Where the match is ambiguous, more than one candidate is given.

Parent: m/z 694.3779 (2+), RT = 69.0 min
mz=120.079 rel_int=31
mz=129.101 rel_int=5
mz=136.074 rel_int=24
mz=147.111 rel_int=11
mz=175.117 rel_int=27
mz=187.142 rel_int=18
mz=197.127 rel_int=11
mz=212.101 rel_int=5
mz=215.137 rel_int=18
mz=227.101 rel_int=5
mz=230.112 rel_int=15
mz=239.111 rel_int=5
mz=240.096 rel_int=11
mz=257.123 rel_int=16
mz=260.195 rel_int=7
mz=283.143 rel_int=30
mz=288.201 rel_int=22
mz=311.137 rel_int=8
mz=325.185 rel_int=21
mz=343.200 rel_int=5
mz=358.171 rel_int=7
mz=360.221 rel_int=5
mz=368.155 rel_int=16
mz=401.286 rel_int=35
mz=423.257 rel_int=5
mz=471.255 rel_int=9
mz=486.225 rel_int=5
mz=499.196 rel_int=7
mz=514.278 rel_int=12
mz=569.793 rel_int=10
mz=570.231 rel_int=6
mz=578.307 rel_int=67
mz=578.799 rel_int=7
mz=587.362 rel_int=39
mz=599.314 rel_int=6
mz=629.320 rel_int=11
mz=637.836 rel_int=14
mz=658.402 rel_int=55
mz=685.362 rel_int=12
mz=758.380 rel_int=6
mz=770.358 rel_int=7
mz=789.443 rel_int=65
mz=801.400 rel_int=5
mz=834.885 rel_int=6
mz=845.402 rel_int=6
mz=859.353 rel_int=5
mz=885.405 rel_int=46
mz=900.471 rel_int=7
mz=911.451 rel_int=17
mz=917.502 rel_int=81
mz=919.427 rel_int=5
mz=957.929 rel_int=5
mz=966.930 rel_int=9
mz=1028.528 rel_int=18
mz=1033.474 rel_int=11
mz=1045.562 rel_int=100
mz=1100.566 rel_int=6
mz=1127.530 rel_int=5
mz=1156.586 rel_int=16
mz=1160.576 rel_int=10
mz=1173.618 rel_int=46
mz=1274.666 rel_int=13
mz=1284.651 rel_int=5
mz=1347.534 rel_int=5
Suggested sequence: ITQQQMAWLIR (secure, 99%)
Calculated mass: 1386.7442 Da
Mass error: -2.1 ppm
Matched intensity: 62%
Measured neutral mass: 1386.741 Da
Explained peaks: 175.12 = y1 | 288.20 = y2 | 401.29 = y3 | 587.36 = y4 | 658.40 = y5 | 789.44 = y6 | 917.50 = y7 | 1045.56 = y8 | 1173.62 = y9 | 1274.67 = y10 | 637.84 = y10^2+ | 215.14 = b2 | 343.20 = b3 | 471.26 = b4 | 599.31 = b5 | 801.40 = b7 | 1100.57 = b9 | 900.47 = y7-NH3 | 1028.53 = y8-NH3 | 1156.59 = y9-NH3 | 578.80 = y9-NH3^2+ | 629.32 = y10-NH3^2+ | 197.13 = b2-H2O | 325.19 = b3-H2O | 187.14 = a2 | 212.10 = int. TQ-H2O | 230.11 = int. TQ | 257.12 = int. QQ | 358.17 = int. TQQ

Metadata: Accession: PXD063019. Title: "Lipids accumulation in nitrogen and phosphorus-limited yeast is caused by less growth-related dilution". Species in the dataset: Yarrowia lipolytica and Rhodotorula toruloides. Experimental condition: strain: IFO0880; material: cells; method: label-free data-dependent acquisition, Orbitrap Fusion Lumos. Proteins were subjected to digestion with trypsin. Fragmented using HCD.